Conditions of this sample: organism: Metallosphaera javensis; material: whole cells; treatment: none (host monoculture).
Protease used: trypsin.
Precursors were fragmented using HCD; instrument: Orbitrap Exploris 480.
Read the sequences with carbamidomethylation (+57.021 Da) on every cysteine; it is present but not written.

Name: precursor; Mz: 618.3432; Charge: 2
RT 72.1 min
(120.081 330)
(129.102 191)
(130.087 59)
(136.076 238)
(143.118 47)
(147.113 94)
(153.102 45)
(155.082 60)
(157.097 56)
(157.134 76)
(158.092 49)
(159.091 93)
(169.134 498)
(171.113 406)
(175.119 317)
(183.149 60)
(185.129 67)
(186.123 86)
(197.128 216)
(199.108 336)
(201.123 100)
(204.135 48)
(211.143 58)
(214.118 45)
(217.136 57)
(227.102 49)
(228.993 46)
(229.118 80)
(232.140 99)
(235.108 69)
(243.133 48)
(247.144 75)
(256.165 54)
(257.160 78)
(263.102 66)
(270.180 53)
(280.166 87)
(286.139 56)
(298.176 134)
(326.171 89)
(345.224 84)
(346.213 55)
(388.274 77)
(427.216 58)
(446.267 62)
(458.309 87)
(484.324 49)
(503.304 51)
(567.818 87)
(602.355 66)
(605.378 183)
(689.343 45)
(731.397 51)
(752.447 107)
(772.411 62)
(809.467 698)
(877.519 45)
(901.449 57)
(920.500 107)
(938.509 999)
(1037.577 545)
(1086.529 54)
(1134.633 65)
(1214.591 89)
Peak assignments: 175.12 [y1 +R]; 232.14 [y2 +G]; 345.22 [y3 +I]; 458.31 [y4 +I]; 605.38 [y5 +F]; 752.45 [y6 +F]; 809.47 [y7 +G]; 938.51 [y8 +E]; 1037.58 [y9 +V]; 1134.63 [y10 +P]; 567.82 [y10(2+)]; 199.11 [b2 +TP]; 298.18 [b3 +V]; 427.22 [b4 +E]; 158.09 [y1-NH3]; 920.50 [y8-H2O]; 280.17 [b3-H2O]; 171.11 [a2]; 270.18 [a3]; 169.13 [internal PV-CO]; 197.13 [internal PV]; 201.12 [internal VE-CO]; 229.12 [internal VE]; 286.14 [internal VEG]; 326.17 [internal PVE]; 120.08 [imm(F)]
Candidates:
  TPVEGFFIIGR (confident, 99%)
Modifications: none | Formula: C59H90N14O15 | Explained intensity: 69% | Bond coverage: 10 of 10 | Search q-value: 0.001 | Precursor neutral mass: 1234.672 Da | Specificity: one end was not made by the enzyme